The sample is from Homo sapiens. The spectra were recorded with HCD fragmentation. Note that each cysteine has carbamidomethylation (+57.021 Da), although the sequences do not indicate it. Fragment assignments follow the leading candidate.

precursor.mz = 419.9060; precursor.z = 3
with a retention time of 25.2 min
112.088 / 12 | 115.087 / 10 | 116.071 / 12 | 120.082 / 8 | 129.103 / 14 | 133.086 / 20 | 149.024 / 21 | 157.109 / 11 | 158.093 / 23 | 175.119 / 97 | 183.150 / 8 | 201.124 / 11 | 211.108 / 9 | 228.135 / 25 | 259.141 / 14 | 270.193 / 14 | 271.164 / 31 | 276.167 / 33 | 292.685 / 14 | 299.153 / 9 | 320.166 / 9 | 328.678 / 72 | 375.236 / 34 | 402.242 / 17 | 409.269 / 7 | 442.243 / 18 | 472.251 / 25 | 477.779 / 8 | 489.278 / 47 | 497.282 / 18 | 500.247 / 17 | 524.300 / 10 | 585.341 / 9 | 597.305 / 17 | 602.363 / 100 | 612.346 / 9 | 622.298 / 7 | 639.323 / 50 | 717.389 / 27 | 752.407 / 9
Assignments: y1 at 175.119, y2 at 276.167, y3 at 375.236, y4 at 489.278, y5 at 602.363, y6 at 717.389, b2 at 270.193, b4²⁺ at 271.164, b5²⁺ at 328.678, b7²⁺ at 442.243, y1-H2O at 157.109, y1-NH3 at 158.093, y2-NH3 at 259.141, y4-NH3 at 472.251, y5-NH3 at 585.341, b3-NH3 at 409.269, b4-NH3 at 524.300, b5-NH3 at 639.323, b5-NH3²⁺ at 320.166, b6-NH3 at 752.407, int. VT at 201.124, int. LN at 228.135, int. LRDD at 500.247, R-NH3 immonium at 112.088
Possible peptides:
1. RLRDDLNVTR, 0.99
PTMs: none
Elemental formula: C51H92N20O17
Monoisotopic mass: 1256.6949 Da
Precursor mass error: +1.0 ppm
Protein: Activated CDC42 kinase 1 (TNK2, Q07912)
Measured neutral mass: 1256.696 Da